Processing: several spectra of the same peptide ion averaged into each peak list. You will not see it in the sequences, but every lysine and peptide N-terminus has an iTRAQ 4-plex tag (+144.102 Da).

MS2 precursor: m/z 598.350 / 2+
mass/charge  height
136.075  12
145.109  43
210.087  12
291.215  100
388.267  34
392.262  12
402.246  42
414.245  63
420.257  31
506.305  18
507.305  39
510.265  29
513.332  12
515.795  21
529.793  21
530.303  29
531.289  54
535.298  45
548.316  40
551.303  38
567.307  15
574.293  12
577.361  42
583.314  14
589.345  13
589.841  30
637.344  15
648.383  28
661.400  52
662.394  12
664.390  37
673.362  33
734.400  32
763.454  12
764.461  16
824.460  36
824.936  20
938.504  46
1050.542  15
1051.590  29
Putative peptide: INYIQEK
ID confidence: likely, 80%
Also possible: INYLQEK (long shot, 15%)
Annotation (top candidate):
291.215 → y1
531.289 → y3-NH3
661.400 → y4
938.504 → y6
535.298 → b3
145.109 → tag ion
402.246 → y2-H2O
548.316 → y3
507.305 → a3
824.460 → y5
420.257 → y2
589.841 → parent-NH3 2+
530.303 → y3-H2O
648.383 → b4
589.345 → parent-H2O 2+
662.394 → y4 isotope
136.075 → immonium Y

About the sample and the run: Sample origin: Plasmodium falciparum. MS2 fragmentation method: HCD.